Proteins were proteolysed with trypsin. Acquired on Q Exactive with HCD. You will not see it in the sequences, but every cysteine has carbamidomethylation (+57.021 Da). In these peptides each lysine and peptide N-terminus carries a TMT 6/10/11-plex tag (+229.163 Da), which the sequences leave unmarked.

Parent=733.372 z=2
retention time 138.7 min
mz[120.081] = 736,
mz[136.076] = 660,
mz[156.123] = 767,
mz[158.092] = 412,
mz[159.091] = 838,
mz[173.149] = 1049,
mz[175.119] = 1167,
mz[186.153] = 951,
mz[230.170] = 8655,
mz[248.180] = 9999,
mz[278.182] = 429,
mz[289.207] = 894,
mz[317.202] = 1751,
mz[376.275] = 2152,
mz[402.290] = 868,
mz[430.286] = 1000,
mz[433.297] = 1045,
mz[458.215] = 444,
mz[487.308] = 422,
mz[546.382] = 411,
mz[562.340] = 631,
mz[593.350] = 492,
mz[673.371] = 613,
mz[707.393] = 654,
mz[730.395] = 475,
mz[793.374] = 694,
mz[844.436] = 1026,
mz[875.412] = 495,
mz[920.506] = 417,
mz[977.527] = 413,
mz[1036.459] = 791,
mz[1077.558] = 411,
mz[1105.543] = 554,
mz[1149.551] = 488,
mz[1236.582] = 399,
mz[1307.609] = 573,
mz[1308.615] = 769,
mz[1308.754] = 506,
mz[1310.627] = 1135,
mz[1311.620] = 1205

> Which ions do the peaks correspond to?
{"whole tag": 230.170, "b1": 317.202, "y1": 175.119, "b7": 844.436, "b2": 430.286, "a1": 289.207, "a2": 402.290, "imm. W": 159.091, "y9": 1036.459, "imm. F": 120.081, "y6": 793.374, "b5": 673.371, "b9": 1105.543, "y10": 1149.551, "b6": 730.395, "y3-NH3": 458.215, "b3": 487.308, "y1-NH3": 158.092, "a9": 1077.558}

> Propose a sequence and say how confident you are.
SLGGEGNFNWR [high, 99%]

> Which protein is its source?
Dysferlin (DYSF, O75923), residues 1860 to 1870.

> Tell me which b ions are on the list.
b1, b2, b3, b5, b6, b7 and b9.

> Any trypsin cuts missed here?
No site was missed.

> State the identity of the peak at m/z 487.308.
Ion b3 is the peak at m/z 487.308: the first 3 residues (SLG), charge 1+.